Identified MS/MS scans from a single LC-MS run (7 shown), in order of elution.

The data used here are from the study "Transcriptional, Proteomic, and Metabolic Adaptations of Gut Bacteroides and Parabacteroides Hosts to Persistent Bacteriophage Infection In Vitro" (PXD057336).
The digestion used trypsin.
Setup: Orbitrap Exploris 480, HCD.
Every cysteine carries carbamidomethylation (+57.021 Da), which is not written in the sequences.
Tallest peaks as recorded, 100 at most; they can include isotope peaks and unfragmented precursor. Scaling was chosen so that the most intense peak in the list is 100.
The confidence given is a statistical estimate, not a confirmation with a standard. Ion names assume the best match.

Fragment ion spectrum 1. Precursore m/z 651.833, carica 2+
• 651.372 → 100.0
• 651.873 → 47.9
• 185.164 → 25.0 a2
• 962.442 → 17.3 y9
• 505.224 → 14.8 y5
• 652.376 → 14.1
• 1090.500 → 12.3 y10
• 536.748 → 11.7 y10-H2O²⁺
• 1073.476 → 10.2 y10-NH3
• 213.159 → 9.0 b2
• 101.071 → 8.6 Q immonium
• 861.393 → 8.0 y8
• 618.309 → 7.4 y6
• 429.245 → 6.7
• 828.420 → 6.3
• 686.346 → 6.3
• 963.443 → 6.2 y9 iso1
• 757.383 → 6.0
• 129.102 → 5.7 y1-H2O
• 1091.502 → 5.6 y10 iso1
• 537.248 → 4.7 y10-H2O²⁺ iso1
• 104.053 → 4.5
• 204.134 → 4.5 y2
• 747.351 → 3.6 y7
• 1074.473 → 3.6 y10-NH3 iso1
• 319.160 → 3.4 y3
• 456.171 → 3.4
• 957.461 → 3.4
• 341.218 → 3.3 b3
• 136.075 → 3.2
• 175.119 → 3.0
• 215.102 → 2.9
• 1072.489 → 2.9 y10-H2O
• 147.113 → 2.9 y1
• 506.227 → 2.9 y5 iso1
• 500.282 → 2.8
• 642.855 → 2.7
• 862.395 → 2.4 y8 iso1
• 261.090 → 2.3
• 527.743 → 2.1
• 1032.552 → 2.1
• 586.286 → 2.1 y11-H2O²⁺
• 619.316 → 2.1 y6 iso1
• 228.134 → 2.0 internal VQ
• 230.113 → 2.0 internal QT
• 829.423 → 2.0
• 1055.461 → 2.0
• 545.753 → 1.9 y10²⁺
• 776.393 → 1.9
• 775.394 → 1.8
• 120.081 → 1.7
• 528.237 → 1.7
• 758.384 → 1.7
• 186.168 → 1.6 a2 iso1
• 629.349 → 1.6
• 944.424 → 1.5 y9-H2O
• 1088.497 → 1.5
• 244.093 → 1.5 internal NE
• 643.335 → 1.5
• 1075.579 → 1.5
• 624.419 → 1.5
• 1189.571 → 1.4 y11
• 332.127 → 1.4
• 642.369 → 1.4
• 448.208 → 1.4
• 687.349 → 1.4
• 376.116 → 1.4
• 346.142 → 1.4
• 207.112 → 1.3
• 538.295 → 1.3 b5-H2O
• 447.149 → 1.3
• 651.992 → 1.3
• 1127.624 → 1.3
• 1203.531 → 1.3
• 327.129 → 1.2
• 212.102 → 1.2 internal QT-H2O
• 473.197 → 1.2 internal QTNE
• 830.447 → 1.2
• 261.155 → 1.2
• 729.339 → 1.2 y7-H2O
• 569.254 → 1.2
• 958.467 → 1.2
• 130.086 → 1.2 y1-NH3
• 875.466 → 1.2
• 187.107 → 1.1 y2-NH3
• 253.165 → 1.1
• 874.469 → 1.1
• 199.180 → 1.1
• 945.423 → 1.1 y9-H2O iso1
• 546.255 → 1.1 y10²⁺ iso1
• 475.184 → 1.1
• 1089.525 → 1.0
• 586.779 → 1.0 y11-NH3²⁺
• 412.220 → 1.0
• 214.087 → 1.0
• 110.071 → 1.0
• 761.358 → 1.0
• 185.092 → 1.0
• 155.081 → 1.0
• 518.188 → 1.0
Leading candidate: LVQTNEIGEDGK - 0.99
Modified residues: none
Probably co-isolated: VDMEAAGEAPANK (2+), giving b2 215.102, y2 261.155, b3 346.142, y4 429.245, b4 475.184, y5 500.282, y7 686.346, y8 757.383, y9 828.420, y10 957.461, y11 1088.497, y12 1203.531

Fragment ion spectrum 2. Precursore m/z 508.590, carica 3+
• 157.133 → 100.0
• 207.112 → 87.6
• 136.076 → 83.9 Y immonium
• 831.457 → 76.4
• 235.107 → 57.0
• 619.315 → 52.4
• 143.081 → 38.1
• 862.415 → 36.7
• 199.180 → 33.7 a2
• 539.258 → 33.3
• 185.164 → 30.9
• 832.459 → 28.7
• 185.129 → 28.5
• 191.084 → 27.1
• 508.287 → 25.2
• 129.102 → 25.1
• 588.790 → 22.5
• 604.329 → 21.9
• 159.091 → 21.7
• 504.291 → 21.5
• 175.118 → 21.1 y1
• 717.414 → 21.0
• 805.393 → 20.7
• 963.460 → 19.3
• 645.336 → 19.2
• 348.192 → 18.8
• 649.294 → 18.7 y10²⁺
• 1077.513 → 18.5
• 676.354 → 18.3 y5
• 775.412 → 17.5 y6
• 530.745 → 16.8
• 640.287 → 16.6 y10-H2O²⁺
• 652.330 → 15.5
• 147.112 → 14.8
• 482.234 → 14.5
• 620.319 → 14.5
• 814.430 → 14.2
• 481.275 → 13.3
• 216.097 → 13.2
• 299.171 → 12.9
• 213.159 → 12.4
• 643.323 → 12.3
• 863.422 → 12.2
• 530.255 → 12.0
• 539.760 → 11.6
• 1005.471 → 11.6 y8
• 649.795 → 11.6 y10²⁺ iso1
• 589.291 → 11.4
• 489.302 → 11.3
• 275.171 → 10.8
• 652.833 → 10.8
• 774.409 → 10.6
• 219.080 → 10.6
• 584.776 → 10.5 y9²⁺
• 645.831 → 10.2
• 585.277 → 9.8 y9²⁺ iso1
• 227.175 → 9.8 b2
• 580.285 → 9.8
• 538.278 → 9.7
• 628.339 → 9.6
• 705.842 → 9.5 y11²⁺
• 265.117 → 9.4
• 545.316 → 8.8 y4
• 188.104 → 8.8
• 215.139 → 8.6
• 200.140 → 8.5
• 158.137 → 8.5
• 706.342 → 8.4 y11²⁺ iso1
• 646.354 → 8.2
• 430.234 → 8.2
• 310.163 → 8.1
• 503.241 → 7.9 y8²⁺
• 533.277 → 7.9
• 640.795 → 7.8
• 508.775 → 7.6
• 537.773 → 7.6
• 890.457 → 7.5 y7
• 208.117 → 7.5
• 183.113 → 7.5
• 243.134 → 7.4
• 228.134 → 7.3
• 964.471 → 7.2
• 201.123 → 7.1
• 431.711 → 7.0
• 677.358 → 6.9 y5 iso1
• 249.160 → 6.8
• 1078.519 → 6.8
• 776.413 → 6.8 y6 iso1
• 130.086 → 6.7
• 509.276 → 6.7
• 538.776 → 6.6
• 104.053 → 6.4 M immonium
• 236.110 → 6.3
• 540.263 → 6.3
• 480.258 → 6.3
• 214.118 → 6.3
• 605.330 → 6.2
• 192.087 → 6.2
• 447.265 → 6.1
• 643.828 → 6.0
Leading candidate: LLEYDDVMNKQR - 0.99
Modified residues: none
Probably co-isolated: AINLDTIQK (2+), giving y1 147.112, b2 185.129, y2 275.171, b3 299.171, y4 489.302, y5 604.329, y6 717.414, y7 831.457

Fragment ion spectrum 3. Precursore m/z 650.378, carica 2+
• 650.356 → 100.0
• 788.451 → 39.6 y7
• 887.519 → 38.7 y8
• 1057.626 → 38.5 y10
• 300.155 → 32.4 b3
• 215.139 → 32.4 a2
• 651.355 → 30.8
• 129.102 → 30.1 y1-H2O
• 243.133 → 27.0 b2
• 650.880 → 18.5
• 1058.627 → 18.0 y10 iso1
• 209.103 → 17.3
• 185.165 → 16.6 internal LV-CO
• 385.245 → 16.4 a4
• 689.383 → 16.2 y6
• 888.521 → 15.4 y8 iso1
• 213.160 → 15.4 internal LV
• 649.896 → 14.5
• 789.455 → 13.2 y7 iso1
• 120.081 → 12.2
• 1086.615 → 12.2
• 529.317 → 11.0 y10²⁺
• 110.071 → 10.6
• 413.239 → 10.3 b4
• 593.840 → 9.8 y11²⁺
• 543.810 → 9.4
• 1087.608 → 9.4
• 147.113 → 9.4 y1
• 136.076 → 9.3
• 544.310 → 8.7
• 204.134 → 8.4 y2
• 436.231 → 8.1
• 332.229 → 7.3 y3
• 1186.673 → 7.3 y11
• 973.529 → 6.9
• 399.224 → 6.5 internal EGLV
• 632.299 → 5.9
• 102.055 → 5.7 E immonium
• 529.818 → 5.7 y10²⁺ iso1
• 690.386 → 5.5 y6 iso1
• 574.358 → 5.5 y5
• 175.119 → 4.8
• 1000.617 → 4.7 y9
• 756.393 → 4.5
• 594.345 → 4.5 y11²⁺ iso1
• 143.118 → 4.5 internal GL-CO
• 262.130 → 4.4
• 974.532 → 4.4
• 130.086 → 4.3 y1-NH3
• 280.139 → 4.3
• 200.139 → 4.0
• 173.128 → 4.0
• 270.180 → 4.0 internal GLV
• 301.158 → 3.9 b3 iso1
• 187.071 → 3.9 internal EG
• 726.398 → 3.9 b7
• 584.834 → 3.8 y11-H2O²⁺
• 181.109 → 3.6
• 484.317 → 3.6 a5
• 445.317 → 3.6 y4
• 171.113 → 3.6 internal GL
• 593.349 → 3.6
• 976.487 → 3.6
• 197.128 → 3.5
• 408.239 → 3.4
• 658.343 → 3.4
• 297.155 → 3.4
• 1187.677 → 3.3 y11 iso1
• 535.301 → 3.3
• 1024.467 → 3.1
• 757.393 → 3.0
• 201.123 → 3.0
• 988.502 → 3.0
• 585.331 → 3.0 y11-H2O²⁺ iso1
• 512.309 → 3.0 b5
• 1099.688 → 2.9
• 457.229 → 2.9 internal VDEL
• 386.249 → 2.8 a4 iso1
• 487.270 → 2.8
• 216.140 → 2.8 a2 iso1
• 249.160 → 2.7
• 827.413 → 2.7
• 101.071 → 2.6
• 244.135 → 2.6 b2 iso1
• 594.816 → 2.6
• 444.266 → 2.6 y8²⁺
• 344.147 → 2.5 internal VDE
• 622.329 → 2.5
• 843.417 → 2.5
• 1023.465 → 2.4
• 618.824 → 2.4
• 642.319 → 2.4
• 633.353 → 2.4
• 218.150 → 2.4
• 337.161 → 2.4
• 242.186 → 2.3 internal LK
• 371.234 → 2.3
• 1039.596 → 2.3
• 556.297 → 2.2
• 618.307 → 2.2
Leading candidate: LEGLVVDELKGK - 0.99
Modified residues: none

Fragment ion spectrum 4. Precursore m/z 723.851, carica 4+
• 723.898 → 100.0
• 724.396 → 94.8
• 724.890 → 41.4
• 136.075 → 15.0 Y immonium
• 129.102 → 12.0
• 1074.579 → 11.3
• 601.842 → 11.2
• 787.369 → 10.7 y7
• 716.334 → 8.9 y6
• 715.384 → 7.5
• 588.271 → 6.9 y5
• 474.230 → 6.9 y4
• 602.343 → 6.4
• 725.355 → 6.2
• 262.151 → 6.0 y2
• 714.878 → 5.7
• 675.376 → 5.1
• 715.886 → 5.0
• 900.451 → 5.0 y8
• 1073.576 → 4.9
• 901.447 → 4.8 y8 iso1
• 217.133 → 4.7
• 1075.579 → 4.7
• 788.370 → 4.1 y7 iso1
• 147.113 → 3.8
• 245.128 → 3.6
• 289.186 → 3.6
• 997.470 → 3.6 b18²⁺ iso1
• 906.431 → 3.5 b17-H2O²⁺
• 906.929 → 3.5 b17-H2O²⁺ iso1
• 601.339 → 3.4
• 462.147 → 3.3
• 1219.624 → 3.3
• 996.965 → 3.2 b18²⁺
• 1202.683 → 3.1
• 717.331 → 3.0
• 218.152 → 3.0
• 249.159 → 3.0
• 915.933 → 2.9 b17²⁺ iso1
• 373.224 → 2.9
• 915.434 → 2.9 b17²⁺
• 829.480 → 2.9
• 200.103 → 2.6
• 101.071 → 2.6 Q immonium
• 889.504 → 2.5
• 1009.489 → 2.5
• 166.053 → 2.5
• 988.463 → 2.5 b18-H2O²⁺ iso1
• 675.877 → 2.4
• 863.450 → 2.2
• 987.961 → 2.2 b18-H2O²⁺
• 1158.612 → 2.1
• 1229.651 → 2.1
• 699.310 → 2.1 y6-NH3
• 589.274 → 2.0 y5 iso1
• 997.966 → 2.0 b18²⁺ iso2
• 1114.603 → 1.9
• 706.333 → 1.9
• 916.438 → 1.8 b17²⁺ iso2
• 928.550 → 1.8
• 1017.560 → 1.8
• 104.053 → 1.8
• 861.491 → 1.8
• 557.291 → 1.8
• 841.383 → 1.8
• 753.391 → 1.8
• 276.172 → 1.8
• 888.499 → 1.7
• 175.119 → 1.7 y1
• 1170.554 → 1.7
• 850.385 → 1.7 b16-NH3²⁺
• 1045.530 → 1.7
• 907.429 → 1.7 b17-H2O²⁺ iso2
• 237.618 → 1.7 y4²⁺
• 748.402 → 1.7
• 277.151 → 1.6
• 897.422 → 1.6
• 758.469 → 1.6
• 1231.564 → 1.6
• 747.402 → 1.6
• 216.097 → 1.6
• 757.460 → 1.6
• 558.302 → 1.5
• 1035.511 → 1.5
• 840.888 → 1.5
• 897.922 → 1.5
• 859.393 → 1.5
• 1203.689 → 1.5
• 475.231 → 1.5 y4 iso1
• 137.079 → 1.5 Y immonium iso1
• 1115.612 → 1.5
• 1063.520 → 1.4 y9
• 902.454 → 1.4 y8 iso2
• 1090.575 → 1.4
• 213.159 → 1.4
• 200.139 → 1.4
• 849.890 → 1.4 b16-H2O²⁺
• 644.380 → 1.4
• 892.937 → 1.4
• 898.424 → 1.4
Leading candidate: ESLNDTHYQGGKDAVTLYLAQNPDSR - 0.90
Modified residues: none

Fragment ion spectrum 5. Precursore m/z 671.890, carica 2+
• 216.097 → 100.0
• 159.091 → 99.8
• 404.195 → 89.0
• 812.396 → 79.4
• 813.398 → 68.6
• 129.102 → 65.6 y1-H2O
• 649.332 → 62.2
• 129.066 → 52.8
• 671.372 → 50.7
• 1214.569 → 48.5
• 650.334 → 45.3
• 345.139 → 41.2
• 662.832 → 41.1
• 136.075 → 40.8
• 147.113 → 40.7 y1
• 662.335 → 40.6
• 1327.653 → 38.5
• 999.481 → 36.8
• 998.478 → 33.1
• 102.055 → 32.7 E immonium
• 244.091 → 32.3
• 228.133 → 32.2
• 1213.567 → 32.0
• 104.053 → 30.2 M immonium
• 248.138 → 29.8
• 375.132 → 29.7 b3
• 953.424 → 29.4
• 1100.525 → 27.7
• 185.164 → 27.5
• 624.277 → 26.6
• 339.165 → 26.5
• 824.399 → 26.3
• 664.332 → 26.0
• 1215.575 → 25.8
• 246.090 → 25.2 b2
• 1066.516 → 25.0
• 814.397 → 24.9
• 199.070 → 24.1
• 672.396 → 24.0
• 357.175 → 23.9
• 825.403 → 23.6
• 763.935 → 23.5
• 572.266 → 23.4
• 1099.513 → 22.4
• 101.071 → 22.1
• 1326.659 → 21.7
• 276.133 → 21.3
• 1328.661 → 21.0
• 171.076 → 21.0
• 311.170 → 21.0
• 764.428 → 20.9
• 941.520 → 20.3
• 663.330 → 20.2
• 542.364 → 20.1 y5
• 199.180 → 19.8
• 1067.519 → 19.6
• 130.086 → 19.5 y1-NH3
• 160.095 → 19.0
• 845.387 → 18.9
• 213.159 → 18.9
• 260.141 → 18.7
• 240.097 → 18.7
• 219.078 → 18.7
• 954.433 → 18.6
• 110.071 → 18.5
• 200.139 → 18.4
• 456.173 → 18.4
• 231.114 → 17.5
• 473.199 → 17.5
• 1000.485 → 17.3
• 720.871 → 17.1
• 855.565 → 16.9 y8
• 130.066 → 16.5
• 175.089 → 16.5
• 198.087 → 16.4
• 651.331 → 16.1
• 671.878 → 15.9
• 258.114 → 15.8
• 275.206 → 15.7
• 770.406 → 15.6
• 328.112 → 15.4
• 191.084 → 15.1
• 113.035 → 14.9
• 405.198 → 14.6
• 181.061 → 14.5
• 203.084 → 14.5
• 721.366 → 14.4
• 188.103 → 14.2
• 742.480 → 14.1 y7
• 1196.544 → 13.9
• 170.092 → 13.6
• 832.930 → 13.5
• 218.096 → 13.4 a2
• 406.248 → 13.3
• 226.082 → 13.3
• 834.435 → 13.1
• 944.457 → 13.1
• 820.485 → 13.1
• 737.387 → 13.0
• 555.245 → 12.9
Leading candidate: NMEIISIPLKGK - 0.85 / another sequence or form - 0.15
Modified residues: none
Probably co-isolated: TNEQVILNTWYGGEMKK (3+), giving b2 216.097, y2 275.206, b3 345.139, y3 406.248, b4 473.199, b5 572.266, y6 649.332, y7 812.396, y8 998.478, y10 1213.567

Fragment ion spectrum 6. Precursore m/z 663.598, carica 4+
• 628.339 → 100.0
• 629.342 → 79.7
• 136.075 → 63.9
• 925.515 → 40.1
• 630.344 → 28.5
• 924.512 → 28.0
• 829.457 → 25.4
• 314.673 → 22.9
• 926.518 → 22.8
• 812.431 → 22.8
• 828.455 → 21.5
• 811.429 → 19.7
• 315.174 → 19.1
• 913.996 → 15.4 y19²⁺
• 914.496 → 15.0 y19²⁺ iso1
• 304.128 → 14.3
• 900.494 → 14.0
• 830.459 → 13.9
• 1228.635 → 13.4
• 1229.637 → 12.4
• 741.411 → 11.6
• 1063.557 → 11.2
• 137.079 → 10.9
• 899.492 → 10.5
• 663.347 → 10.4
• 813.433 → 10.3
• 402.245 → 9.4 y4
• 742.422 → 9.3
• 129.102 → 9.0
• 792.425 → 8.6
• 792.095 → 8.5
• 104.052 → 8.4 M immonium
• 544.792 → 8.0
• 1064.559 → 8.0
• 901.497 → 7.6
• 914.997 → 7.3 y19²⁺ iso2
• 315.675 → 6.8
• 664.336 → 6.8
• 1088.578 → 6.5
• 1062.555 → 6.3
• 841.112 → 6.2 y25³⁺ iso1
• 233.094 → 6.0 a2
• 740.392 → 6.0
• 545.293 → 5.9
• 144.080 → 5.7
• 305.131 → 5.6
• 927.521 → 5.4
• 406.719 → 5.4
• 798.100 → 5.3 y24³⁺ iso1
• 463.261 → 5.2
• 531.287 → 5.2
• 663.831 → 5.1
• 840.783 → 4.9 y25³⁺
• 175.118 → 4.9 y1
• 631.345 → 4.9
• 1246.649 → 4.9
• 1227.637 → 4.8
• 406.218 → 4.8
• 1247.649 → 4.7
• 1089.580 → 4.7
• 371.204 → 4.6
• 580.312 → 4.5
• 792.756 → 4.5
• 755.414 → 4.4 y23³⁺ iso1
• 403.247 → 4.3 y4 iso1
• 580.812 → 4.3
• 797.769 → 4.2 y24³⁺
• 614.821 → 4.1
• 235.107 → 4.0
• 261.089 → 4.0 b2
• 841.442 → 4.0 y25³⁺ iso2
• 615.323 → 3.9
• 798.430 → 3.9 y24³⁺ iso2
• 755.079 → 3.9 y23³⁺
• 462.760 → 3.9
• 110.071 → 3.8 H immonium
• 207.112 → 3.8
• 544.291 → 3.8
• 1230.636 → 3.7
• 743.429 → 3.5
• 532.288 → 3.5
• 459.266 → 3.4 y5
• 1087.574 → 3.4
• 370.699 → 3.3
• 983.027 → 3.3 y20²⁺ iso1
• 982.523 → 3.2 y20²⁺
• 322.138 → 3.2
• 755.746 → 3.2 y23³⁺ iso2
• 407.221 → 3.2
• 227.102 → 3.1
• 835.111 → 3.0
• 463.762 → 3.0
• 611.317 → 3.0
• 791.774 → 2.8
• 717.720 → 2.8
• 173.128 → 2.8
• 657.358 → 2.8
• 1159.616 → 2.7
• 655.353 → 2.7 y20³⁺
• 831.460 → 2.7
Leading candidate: MEQLSVHPASFIRPSPSAGSLGGVAR - 0.90
Modified residues: none

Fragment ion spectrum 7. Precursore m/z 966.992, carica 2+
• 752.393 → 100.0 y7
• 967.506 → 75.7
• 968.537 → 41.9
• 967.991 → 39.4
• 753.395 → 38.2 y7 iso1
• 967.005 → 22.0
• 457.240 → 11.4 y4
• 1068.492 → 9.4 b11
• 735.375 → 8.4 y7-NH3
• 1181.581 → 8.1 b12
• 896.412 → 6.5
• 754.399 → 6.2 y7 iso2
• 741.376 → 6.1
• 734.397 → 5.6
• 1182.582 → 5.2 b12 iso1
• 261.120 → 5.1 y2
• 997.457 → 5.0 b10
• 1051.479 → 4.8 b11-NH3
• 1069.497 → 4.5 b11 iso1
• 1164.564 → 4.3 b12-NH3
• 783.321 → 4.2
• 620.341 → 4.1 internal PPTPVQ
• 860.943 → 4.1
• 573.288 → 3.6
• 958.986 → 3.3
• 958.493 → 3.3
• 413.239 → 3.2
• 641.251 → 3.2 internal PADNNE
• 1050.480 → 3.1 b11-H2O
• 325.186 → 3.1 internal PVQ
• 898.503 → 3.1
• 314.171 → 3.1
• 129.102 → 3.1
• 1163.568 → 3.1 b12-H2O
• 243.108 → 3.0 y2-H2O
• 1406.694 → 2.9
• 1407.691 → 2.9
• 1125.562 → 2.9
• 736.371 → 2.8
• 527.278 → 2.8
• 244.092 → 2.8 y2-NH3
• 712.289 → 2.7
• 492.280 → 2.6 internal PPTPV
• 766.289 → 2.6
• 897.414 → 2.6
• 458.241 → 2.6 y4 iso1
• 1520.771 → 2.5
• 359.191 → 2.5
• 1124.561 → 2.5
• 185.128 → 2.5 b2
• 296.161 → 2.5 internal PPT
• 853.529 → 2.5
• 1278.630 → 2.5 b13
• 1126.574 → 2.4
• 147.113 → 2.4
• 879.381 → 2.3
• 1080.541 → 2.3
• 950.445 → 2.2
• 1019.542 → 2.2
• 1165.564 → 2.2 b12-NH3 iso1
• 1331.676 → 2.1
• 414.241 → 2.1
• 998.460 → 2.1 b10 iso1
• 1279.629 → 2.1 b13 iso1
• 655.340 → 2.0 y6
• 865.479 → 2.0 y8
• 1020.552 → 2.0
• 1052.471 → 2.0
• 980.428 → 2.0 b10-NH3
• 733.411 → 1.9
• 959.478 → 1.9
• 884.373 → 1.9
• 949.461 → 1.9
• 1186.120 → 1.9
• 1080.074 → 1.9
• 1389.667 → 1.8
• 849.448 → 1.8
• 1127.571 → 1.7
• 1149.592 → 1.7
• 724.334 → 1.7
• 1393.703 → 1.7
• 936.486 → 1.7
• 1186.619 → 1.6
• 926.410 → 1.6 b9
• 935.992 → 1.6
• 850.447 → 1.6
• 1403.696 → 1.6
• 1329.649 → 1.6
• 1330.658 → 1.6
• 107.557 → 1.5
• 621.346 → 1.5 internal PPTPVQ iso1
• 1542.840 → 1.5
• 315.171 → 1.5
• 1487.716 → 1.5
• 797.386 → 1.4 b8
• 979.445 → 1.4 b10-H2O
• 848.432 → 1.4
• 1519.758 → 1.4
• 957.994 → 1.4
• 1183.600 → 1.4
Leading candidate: AITPADNNEAAIPPTPVQN - 0.90
Modified residues: none
Probably co-isolated: LAEVIQEEGIDPTSTSLK (2+), giving y1 147.113, b3 314.171, b4 413.239, y7 733.411, y8 848.432